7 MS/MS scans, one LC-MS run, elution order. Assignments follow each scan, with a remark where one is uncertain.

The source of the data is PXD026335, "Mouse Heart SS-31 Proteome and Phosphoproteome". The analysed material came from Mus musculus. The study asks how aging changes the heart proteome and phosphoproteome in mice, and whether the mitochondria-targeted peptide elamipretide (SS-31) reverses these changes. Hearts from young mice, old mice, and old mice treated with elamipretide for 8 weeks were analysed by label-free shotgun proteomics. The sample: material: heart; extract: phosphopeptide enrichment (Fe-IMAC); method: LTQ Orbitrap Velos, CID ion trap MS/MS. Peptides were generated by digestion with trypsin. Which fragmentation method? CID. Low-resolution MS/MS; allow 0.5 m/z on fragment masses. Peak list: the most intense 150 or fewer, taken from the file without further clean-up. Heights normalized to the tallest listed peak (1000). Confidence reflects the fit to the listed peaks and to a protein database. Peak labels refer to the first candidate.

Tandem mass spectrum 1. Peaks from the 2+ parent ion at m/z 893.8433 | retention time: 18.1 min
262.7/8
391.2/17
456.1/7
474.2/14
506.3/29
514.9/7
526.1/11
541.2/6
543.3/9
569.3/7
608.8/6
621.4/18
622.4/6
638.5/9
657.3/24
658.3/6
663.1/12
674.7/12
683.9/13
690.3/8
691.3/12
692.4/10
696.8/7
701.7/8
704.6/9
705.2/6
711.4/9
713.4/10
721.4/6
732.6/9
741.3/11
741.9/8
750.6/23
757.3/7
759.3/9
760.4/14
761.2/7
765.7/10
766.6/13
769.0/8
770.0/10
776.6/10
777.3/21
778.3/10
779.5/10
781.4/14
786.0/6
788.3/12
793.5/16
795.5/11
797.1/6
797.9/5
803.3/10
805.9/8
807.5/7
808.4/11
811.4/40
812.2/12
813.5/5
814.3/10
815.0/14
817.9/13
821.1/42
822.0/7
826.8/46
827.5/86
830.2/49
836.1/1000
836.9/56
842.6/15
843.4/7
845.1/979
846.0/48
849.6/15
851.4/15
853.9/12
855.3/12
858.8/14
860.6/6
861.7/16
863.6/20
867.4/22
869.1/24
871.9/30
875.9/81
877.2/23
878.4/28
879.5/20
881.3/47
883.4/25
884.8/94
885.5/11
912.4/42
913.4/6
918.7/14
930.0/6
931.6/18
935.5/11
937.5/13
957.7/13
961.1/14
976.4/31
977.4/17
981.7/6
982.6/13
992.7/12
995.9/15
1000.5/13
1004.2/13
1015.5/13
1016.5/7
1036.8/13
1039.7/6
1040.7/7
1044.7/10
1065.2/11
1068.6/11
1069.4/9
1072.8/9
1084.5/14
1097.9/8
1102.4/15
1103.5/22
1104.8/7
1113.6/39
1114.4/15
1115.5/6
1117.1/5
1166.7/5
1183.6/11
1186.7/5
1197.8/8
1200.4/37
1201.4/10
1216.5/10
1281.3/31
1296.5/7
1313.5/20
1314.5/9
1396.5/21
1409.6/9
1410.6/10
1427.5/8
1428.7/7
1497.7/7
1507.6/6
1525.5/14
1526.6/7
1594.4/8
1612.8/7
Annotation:
y4: 506.3
y8: 976.4
y9: 1113.6
y10: 1200.4
y13(2+): 750.6
b8: 811.4
b9: 912.4
b12: 1281.3
b13: 1396.5
y7-H3PO4: 777.3
y8-H3PO4: 878.4
parent-H3PO4(2+): 845.1
parent-H2O(2+): 884.8
y7-H3PO4+i: 778.3
b8+i: 812.2
b9+i: 913.4
y8+i: 977.4
y9+i: 1114.4
y10+i: 1201.4
ID: TGEADLSHTSS[Phospho]DDESR
ID confidence: 60%
Other candidates: TGEADLSHTS[Phospho]SDDESR (35%); TGEADLSHT[Phospho]SSDDESR (5%)
Positional isomers that this scan does not fully resolve.

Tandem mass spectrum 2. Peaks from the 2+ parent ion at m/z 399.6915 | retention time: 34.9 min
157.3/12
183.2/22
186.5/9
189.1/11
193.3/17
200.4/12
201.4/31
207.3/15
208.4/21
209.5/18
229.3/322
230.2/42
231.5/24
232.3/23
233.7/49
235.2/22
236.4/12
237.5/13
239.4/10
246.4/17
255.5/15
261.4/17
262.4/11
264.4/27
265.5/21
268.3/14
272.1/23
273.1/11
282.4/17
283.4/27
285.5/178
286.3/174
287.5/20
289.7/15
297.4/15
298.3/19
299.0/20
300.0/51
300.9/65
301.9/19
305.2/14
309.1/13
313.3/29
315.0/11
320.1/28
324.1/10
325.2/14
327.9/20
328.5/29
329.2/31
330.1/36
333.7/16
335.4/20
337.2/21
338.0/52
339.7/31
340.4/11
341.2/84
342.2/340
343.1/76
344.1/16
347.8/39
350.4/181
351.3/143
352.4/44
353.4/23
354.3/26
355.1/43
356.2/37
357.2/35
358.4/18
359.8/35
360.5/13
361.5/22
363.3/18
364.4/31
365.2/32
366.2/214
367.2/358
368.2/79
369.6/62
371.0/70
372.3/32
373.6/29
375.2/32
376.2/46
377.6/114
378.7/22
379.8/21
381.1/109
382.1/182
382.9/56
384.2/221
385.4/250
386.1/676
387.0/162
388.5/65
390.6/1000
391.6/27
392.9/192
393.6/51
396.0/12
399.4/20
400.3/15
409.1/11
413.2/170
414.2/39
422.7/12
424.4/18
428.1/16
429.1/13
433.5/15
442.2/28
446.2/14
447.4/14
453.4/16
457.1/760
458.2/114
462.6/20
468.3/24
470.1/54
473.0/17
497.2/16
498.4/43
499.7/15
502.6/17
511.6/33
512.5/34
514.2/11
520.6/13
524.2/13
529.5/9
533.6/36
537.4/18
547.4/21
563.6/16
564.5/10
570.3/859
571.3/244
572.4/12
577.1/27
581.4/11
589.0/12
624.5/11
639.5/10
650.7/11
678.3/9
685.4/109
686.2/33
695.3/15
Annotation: nothing assigned
ID: unknown

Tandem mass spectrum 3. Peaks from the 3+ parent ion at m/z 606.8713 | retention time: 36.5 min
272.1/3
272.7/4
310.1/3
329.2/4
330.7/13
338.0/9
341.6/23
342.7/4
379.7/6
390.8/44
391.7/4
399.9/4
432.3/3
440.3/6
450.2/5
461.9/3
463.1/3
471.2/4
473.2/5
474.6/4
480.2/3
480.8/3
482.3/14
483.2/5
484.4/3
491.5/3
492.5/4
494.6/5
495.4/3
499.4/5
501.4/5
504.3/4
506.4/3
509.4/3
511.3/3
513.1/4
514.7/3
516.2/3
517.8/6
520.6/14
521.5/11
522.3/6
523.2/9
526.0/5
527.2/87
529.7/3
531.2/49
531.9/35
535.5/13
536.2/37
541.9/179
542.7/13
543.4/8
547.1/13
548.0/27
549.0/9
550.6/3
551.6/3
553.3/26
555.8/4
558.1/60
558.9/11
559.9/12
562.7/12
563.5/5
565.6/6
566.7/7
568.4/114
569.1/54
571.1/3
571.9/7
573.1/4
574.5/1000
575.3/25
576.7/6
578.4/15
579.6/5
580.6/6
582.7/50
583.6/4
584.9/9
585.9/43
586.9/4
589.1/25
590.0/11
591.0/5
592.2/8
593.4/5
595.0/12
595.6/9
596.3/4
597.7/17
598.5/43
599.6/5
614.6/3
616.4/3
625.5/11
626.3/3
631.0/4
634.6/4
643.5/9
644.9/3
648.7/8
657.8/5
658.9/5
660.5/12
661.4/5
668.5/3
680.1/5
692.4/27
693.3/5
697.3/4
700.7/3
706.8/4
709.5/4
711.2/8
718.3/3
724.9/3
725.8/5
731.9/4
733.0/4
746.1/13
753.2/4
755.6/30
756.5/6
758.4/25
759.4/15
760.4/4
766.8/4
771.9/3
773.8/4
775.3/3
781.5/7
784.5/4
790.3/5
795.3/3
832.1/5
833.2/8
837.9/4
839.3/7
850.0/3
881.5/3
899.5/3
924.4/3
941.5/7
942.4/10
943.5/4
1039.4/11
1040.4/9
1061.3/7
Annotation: nothing assigned
ID: no peptide assigned

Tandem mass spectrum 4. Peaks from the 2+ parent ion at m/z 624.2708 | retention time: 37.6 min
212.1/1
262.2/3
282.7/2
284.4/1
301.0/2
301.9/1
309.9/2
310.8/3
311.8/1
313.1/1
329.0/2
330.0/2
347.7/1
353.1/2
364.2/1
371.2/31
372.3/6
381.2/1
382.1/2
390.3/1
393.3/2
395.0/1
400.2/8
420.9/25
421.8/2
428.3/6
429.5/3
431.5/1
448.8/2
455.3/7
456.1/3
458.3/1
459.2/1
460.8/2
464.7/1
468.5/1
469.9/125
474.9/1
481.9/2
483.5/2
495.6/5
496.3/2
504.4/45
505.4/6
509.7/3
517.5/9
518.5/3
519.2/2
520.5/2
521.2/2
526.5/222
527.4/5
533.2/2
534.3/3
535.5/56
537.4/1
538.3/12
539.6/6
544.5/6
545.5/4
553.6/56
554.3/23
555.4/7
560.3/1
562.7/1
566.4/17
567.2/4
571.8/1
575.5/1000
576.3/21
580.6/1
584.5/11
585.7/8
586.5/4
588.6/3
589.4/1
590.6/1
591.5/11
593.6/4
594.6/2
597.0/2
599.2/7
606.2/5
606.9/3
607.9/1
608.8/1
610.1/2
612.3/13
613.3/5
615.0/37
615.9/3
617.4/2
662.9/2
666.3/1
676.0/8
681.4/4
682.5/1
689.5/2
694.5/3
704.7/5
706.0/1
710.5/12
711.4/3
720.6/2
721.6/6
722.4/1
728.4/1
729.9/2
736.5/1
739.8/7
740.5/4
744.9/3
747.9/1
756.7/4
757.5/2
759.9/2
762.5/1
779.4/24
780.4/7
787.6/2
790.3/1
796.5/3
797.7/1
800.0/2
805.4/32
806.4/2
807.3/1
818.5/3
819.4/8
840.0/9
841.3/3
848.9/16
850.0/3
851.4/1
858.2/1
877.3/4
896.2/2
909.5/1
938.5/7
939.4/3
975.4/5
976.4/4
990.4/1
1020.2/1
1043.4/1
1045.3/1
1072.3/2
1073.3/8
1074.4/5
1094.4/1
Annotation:
y3: 371.2
y7(2+): 469.9
y8(2+): 553.6
b5: 554.3
y7-H3PO4(2+): 420.9
y8-H3PO4(2+): 504.4
b7-H3PO4: 779.4
parent-H3PO4(2+): 575.5
y3+i: 372.3
b5+i: 555.4
b7-H3PO4+i: 780.4
ID: AAS[Phospho]PFRS[Phospho]PVR
ID confidence: 99%
Precursor error: +0.8 ppm | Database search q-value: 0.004

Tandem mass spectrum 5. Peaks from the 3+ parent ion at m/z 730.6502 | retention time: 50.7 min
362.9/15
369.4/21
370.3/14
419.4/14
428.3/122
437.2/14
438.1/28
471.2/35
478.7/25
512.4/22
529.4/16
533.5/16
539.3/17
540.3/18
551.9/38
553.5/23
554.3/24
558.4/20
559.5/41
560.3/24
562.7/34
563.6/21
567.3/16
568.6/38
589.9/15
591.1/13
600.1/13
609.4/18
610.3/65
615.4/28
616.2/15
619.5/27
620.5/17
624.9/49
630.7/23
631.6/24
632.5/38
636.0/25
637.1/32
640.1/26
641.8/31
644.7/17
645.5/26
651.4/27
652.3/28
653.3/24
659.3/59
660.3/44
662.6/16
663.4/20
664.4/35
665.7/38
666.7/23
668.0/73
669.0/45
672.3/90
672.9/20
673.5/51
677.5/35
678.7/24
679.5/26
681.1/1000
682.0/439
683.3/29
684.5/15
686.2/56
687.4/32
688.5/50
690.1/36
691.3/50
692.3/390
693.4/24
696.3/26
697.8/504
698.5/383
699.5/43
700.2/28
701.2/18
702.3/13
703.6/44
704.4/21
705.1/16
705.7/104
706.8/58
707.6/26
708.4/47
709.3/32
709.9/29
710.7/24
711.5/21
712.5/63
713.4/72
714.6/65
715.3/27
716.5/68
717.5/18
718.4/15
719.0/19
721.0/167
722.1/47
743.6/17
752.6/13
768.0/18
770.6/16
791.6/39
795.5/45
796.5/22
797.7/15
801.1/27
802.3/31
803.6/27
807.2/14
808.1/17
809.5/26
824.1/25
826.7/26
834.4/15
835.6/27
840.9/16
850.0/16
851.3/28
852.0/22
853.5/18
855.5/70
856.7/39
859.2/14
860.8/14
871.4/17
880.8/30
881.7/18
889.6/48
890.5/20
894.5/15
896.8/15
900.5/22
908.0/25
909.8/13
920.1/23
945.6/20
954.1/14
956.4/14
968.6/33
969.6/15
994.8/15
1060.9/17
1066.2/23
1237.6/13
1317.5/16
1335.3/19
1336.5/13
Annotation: nothing assigned
ID: no peptide assigned

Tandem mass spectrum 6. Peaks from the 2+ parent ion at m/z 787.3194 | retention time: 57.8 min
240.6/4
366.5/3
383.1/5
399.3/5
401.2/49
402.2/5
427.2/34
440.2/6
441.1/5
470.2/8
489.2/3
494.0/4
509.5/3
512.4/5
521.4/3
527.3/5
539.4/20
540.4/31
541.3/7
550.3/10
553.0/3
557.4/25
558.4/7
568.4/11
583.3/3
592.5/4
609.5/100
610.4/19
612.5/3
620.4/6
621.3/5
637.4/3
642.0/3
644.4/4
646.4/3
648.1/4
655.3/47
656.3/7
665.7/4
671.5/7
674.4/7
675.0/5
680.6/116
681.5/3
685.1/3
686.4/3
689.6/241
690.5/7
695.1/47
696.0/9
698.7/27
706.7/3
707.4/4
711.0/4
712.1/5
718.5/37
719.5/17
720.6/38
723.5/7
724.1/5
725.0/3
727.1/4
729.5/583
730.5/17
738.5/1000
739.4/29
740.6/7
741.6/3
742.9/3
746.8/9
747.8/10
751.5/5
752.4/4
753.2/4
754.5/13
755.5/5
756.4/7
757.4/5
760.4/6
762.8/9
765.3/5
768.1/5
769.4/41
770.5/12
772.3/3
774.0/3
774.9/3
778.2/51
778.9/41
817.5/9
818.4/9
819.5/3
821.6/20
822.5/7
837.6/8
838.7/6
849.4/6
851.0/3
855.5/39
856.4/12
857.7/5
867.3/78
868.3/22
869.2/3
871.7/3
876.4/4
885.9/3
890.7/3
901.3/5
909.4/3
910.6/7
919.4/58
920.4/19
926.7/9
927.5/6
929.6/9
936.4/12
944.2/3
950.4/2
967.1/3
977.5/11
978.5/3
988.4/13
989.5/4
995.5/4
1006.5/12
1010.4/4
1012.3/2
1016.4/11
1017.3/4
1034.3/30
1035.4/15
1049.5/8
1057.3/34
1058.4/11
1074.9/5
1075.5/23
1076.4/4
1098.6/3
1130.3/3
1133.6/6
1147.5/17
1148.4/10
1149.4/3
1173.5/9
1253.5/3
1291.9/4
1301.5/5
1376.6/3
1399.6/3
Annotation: nothing assigned
ID: no reliable match

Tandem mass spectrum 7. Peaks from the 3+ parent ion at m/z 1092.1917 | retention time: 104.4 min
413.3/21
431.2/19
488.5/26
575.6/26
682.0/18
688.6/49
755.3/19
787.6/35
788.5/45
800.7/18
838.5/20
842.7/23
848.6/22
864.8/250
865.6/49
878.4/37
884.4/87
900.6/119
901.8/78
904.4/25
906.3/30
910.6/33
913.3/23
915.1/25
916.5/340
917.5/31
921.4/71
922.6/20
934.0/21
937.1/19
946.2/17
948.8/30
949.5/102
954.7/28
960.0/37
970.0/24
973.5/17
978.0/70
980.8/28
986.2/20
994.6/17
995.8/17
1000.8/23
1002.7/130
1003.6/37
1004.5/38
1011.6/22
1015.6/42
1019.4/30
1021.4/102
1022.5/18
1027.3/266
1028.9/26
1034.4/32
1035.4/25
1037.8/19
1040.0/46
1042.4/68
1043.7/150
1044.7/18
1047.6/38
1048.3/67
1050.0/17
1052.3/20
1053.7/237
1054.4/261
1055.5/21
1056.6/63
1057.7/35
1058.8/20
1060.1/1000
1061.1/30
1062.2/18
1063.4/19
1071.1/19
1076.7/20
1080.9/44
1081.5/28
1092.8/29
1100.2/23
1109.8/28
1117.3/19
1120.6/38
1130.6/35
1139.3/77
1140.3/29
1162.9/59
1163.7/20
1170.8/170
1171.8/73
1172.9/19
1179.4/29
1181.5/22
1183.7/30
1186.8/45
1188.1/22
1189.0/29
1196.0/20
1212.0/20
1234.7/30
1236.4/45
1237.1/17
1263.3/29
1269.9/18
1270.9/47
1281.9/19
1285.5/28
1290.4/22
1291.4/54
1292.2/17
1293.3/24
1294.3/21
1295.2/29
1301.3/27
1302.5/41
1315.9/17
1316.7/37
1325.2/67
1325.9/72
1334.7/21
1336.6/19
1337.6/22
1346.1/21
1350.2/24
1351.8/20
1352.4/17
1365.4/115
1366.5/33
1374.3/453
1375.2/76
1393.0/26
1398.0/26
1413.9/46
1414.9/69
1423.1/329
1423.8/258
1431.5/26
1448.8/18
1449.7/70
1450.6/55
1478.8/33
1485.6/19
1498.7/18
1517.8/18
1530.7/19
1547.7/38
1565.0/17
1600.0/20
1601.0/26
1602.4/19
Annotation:
y6: 688.6
y7: 787.6
y8: 900.6
y10: 1056.6
y11: 1170.8
y15: 1600.0
y16(2+): 864.8
y25(2+): 1374.3
y25(3+): 916.5
y26(2+): 1423.1
b14: 1547.7
y25-H2O(2+): 1365.4
y8+i: 901.8
y10+i: 1057.7
ID: ATEEPS[Phospho]GT[Phospho]GSDELIKSDQVNGVLVLSLLDK
ID confidence: 30%
Other candidates: ATEEPS[Phospho]GTGS[Phospho]DELIKSDQVNGVLVLSLLDK (30%); ATEEPSGT[Phospho]GS[Phospho]DELIKSDQVNGVLVLSLLDK (10%); AT[Phospho]EEPS[Phospho]GTGSDELIKSDQVNGVLVLSLLDK (10%)
Positional isomers that this scan does not fully resolve.